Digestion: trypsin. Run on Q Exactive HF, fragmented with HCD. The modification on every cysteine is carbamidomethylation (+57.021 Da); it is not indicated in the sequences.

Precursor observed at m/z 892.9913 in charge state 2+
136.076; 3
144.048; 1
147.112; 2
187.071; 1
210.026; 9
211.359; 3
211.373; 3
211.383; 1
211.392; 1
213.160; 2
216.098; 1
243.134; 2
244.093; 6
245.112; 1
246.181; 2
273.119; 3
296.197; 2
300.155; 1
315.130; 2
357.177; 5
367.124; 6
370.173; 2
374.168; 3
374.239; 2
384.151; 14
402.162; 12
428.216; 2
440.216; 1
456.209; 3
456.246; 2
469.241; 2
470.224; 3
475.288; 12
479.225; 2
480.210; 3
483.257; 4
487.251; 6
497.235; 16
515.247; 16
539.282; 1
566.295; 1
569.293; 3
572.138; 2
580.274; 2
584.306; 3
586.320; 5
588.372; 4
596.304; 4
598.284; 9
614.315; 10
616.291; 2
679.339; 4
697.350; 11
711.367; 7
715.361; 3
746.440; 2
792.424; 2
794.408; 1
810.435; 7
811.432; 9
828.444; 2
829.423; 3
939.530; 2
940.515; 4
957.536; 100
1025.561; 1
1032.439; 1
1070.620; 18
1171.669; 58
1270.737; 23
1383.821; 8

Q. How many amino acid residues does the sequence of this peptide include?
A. Residues: 18.

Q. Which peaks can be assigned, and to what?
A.
147.112,y1
187.071,internal GE
213.160,internal LV
216.098,b3
243.134,internal EL
244.093,internal GGE
246.181,y2
273.119,b4
300.155,internal GEL
315.130,internal AGGE
357.177,internal GGEL
370.173,internal PNSA
374.168,a5
374.239,y3
384.151,b5-H2O
402.162,b5
475.288,y4
483.257,internal PNSAI
487.251,a6
497.235,b6-H2O
515.247,b6
584.306,internal PNSAIT
586.320,a7
588.372,y5
596.304,b7-H2O
614.315,b7
697.350,b8-H2O
715.361,b8
746.440,y7
810.435,b9-H2O
828.444,b9
939.530,y9-H2O
940.515,y9-NH3
957.536,y9
1070.620,y10
1171.669,y11
1270.737,y12
1383.821,y13

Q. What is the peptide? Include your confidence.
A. SAGGELVTIPNSAITQVK
Probability: 99%

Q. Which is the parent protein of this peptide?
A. Slr0765 protein (slr0765, Q55987), residues 472 to 489.